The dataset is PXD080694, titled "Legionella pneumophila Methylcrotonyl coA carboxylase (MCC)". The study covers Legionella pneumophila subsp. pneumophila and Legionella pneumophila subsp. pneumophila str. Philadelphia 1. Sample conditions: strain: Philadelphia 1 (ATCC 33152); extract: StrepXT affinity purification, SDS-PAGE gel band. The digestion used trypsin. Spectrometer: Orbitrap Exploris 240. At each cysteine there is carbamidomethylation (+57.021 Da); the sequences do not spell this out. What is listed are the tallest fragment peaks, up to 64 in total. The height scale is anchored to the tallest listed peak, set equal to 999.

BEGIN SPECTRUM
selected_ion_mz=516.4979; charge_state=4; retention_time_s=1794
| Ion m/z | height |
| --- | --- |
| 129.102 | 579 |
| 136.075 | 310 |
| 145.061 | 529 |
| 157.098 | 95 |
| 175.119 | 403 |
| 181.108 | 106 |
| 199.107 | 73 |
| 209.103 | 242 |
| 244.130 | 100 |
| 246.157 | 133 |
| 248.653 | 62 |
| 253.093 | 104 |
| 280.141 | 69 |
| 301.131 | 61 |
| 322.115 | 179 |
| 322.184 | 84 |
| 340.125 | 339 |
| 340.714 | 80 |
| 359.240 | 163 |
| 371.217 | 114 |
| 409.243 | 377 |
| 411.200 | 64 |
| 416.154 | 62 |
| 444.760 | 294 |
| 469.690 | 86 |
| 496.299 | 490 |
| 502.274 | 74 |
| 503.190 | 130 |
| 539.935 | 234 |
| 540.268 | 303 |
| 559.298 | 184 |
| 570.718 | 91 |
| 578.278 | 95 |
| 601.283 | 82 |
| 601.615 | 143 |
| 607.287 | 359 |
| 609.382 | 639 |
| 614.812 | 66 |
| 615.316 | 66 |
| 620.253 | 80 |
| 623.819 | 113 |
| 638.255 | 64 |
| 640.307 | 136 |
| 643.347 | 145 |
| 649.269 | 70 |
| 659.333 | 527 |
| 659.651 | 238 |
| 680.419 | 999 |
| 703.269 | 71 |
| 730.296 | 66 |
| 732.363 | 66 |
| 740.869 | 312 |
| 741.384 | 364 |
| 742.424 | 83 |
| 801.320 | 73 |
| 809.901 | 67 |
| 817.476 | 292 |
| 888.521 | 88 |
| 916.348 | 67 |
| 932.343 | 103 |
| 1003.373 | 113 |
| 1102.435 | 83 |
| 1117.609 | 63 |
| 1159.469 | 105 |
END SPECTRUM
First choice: SGVSDHYAENDAHALHLAR
Conf.: 99%
Modifications: none
Calculated monoisotopic mass: 2061.9617 Da
Cleavages seen: 17 of 18
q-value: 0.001
Protein match: Propionyl CoA carboxylase beta subunit (lpg1827, Q5ZUH1)
Position in protein: 242-260
Measured neutral mass: 2061.962 Da
Termini: one end was not made by the enzyme
Residues the ladder does not order: S1-G2
What each peak is: 680.419: y6, 609.382: y5, 129.102: internal GV-CO, 145.061: b2, 659.333: y12^2+, 496.299: y4, 175.119: y1, 409.243: y7^2+, 607.287: y16^3+, 340.125: internal SDH, 740.869: y13^2+, 136.075: immonium Y, 540.268: y14^3+ isotope, 444.760: y8^2+, 817.476: y7, 209.103: internal AH, 539.935: y14^3+, 559.298: y10^2+, 322.115: internal SDH-H2O, 359.240: y3, 640.307: y17^3+, 246.157: y2, 503.190: internal SDHY, 623.819: y11^2+, 181.108: internal AH-CO, 253.093: internal DH, 244.130: b3, 578.278: y15^3+, 157.098: internal GV, 888.521: y8, 322.184: internal HAL, 340.714: y6^2+, 502.274: y9^2+, 280.141: internal AHA, 615.316: y11-H2O^2+ isotope, 732.363: y13-NH3^2+, 614.812: y11-H2O^2+, 416.154: internal DHY, 248.653: y4^2+, 301.131: internal HY